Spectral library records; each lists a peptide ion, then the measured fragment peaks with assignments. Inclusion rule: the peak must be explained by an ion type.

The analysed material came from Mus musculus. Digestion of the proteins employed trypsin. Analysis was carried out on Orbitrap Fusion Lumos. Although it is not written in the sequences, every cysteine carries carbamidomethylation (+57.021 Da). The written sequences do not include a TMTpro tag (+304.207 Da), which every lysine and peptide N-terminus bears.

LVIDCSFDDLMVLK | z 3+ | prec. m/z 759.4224
(120.080,575) Imm-F; (201.122,64) int ID-CO; (207.112,109) int SF-CO; (229.117,123) int ID; (235.106,86) int SF; (263.101,62) int FD; (276.064,50) int DC; (305.213,336) intact tag;
(350.133,65) int SFD; (378.128,125) int FDD; (390.302,55) a1; (418.297,384) b1; (451.318,999) y1; (465.160,85) int SFDD; (489.370,47) a2; (517.365,719) b2;
(564.402,836) y2; (630.449,495) b3; (663.470,324) y3; (745.475,517) b4; (794.511,131) y4; (877.512,43) a5; (905.506,319) b5; (964.543,50) a6;
(974.528,357) b6-H2O; (992.538,290) b6; (1254.632,59) b8; (1369.660,431) b9
Estimated confidence: confident, 99%

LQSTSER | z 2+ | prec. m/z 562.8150
(112.087,76) Imm-R-NH3; (158.092,223) y1-NH3; (175.119,999) y1; (287.135,103) y2-NH3; (304.161,58) y2; (305.214,225) intact tag; (374.166,98) y3-NH3; (390.303,115) a1;
(391.193,107) y3; (418.298,293) b1; (475.215,49) y4-NH3; (492.241,87) y4; (546.357,213) b2; (553.808,53) precursor-H2O++; (579.273,93) y5; (615.378,59) b3-H2O;
(633.388,150) b3; (716.425,43) b4-H2O; (734.437,72) b4; (803.458,62) b5-H2O; (821.469,69) b5
Estimated confidence: confident, 99%

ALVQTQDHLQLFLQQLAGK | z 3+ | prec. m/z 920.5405
(110.071,448) Imm-H; (120.080,133) Imm-F; (185.128,25) int LA; (212.102,41) int QT-H2O; (214.154,33) int LQ-CO; (223.155,30) int HL-CO; (225.097,95) int DH-CO; (228.134,28) int VQ;
(230.113,42) int QT; (242.149,142) int LQ; (244.092,30) int QD; (251.149,53) int HL; (253.092,68) int DH; (257.123,50) int QQ; (261.159,44) int LF; (305.213,222) intact tag;
(345.139,58) int TQD; (348.255,65) a1; (355.233,40) int LQL; (376.250,299) b1; (379.208,25) int HLQ; (389.218,35) int QLF; (451.319,346) y1; (461.339,27) a2;
(473.196,24) int QTQD; (482.197,30) int TQDH; (489.334,444) b2; (494.235,36) int QDHL; (508.340,458) y2; (579.377,521) y3; (588.403,453) b3; (692.461,298) y4;
(716.460,353) b4; (767.934,27) b11-NH3++; (799.497,28) b5-H2O; (803.494,114) y5-NH3; (817.508,160) b5; (820.519,109) y5; (927.554,34) b6-H2O; (931.551,94) y6-NH3;
(945.565,142) b6; (948.580,103) y6; (1060.593,875) b7; (1061.662,31) y7; (1169.657,562) a8; (1179.638,64) b8-H2O; (1197.652,999) b8; (1208.729,52) y8;
(1282.740,191) a9; (1292.728,54) b9-H2O; (1310.735,366) b9; (1321.813,51) y9; (1410.798,164) a10; (1420.778,87) b10-H2O; (1438.794,902) b10; (1523.884,114) a11;
(1551.878,341) b11
Estimated confidence: confident, 99%

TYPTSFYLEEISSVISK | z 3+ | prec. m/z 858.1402
(120.080,509) Imm-F; (136.075,510) Imm-Y; (199.107,91) int PT; (201.123,80) int IS; (215.139,100) int LE-CO; (241.081,91) int EE-H2O; (243.133,187) int LE; (249.159,85) int YL-CO;
(259.092,135) int EE; (277.154,68) int YL; (305.214,366) intact tag; (406.261,178) b1; (451.319,859) y1; (538.351,683) y2; (569.325,490) b2; (651.435,614) y3;
(749.412,71) b4-H2O; (750.503,105) y4; (767.424,174) b4; (836.446,724) b5-H2O; (837.534,81) y5; (854.456,478) b5; (924.566,133) y6; (973.528,135) a6;
(983.514,643) b6-H2O; (1001.524,999) b6; (1136.592,89) a7; (1164.587,837) b7; (1277.672,184) b8; (1406.712,95) b9; (1535.752,63) b10
Estimated confidence: confident, 99%